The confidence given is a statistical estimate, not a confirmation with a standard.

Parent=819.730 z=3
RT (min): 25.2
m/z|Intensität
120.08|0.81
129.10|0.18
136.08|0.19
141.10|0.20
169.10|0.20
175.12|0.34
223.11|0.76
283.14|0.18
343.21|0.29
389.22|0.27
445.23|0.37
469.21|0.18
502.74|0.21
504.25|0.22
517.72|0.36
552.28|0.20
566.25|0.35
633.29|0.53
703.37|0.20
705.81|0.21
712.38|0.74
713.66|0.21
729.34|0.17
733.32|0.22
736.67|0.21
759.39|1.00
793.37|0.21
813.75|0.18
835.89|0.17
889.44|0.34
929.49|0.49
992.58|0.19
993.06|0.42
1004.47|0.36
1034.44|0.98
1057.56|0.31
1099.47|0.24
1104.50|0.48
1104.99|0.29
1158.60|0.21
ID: IHDTEHWDPPATGAGIGMIDAPR, 99%
PTMs: none; Explained intensity: 43%; Backbone bonds with an ion: 9 of 22; Protein match: Ferredoxin hydrogenase (DEACI_0833, A0A8S0WWC6); Residues: 409-431; Taxon: Acididesulfobacillus acetoxydans; Neutral mass: 2456.168 Da; Stretches of unproven order: I1-D8, P10-A11, G13-A14, G17-D20, A21-P22
Interpreted peaks: int(PA-CO) 141.10, int(PA) 169.10, y1 175.12, y3 343.21, b8^2 517.72, b9^2 566.25, y15-H2O^2 703.37, y15^2 712.38, y7 759.39, b15^2 793.37, y9 929.49, b8 1034.44, y11 1057.56, y12 1158.60

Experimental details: Sample source (organism): Acididesulfobacillus acetoxydans. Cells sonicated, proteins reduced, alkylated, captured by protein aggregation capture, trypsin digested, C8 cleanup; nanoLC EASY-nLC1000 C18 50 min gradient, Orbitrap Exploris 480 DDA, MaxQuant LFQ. Sample details: strain: DSM 29876; material: cells; medium: anoxic basal medium with glycerol and yeast extract; time: mid-exponential phase; treatment: nitrate as electron acceptor (20 mM nitrate). Digestion was done with trypsin. Which instrument and fragmentation? Orbitrap Exploris 480 and HCD.